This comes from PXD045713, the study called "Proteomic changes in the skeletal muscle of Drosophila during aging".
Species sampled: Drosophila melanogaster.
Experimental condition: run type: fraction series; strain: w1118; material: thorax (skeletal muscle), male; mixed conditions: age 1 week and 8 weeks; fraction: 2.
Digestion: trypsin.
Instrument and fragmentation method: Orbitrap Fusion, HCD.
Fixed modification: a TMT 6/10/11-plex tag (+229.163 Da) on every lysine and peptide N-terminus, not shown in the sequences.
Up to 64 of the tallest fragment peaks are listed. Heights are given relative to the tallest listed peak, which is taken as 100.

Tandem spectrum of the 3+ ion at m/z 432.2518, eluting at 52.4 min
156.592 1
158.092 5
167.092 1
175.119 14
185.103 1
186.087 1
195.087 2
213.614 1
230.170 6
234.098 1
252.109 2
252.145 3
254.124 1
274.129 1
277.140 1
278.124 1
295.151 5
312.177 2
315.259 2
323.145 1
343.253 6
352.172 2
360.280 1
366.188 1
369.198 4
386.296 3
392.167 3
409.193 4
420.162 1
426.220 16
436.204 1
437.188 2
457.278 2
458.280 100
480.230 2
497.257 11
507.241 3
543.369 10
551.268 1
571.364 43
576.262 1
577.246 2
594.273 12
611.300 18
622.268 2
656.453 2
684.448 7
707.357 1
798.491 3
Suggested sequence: LDLINAGGHR, confident, 99%
PTMs: only the fixed ones; Precursor error: -1.6 ppm; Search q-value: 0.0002; Measured neutral mass: 1293.734 Da
Annotated peaks: [(175.12, "y1"), (312.18, "y2"), (156.59, "y2(2+)"), (369.20, "y3"), (185.10, "y3(2+)"), (426.22, "y4"), (213.61, "y4(2+)"), (497.26, "y5"), (611.30, "y6"), (343.25, "b1"), (458.28, "b2"), (571.36, "b3"), (684.45, "b4"), (798.49, "b5"), (158.09, "y1-NH3"), (295.15, "y2-NH3"), (352.17, "y3-NH3"), (409.19, "y4-NH3"), (480.23, "y5-NH3"), (594.27, "y6-NH3"), (707.36, "y7-NH3"), (315.26, "a1"), (543.37, "a3"), (656.45, "a4"), (167.09, "int. GH-CO"), (186.09, "int. NA"), (195.09, "int. GH"), (252.11, "int. GGH"), (323.15, "int. AGGH"), (230.17, "cleaved tag")]